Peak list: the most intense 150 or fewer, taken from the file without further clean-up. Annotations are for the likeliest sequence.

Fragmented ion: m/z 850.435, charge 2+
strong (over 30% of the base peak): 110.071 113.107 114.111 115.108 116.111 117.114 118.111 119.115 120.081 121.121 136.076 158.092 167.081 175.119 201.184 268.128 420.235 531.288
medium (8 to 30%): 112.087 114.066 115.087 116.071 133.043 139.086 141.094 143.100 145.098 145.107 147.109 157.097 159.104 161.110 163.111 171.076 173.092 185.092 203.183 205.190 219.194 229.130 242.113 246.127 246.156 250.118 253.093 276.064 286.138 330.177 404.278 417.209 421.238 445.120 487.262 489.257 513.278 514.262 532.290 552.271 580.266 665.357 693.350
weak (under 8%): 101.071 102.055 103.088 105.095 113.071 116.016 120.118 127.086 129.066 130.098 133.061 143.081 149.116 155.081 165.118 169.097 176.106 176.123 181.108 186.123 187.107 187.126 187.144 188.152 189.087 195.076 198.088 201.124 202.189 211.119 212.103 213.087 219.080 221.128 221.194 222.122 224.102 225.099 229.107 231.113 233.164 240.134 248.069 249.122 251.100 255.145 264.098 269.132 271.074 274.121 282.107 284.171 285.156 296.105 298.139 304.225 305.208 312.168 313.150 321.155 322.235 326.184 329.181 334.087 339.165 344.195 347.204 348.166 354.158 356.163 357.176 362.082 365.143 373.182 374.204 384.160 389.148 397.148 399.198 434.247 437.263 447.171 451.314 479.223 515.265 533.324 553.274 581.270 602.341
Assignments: y1 175.119, y2 246.156, y3 347.204, y5 531.288, b1 420.235, b2 580.266, b3 693.350, y1-17 158.092, y2-17 229.130, y3-17 330.177, y4-17 417.209, y5-18 513.278, y5-17 514.262, a2 552.271, a3 665.357, internal-PST-18 268.128, internal-PST 286.138, internal-PSTA 357.176, Imm-R-17 112.087, Imm-C(cam) 133.043, intact tag 305.208, reporter ion 113.107, reporter ion 114.111, reporter ion 115.108, reporter ion 116.111, reporter ion 117.114, reporter ion 118.111, reporter ion 119.115, reporter ion 120.118, reporter ion 121.121, y1+i 176.123, internal-PST-18+i 269.132, b1+i 421.238, y5-17+i 515.265, y5+i 532.290, a2+i 553.274, b2+i 581.270
Possible identities: {"(itraq8)-DC(cam)IFTIDPSTAR": 0.99}
Mods: an iTRAQ 8-plex tag on the N-terminus and carbamidomethylation on C2; Chemical formula: C66[13C]7H118N19[15N]O24S; Monoisotopic mass: 1698.8554 Da; Matched intensity: 59%; Cleavages seen: 7 of 11; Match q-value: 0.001; Neutral mass: 1698.855 Da

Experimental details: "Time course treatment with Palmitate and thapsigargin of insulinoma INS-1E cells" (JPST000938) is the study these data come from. Sample from Rattus rattus. Conditions of this sample: material: INS-1E insulinoma cells; strain: INS-1E. Protein cleavage by trypsin. The spectra come from LTQ Orbitrap Velos, and fragmentation was by HCD.